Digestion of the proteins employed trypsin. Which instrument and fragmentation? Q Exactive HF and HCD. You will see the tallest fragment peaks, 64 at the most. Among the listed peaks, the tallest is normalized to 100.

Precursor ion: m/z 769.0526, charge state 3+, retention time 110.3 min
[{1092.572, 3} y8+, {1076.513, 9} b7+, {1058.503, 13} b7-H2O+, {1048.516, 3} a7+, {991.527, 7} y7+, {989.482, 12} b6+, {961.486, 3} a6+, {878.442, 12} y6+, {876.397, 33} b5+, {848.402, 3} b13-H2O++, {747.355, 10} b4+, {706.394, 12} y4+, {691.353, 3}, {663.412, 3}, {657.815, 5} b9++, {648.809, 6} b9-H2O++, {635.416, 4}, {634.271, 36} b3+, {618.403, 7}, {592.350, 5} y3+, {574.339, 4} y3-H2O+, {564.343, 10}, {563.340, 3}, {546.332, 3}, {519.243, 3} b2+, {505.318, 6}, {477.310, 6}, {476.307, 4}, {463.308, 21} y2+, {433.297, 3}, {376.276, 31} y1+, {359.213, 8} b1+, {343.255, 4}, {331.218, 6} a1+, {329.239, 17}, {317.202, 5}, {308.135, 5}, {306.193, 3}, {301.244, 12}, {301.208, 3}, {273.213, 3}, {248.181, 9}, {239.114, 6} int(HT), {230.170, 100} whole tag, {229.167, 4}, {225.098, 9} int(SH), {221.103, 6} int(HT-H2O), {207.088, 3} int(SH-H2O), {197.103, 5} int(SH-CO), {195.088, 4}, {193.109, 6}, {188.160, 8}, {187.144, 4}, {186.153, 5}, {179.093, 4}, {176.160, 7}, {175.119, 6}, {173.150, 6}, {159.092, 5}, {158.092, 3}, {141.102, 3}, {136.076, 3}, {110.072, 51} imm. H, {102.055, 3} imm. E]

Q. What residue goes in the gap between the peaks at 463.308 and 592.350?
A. They sit 129.042 apart, and that matches glutamate (E) (residue mass 129.043).

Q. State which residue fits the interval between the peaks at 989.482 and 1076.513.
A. A gap of 87.031 fits serine (S), residue mass 87.032.

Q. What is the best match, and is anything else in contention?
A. [TMT6plex]-EC[Carbamidomethyl]DLELSHTLGDNESK[TMT6plex], 99%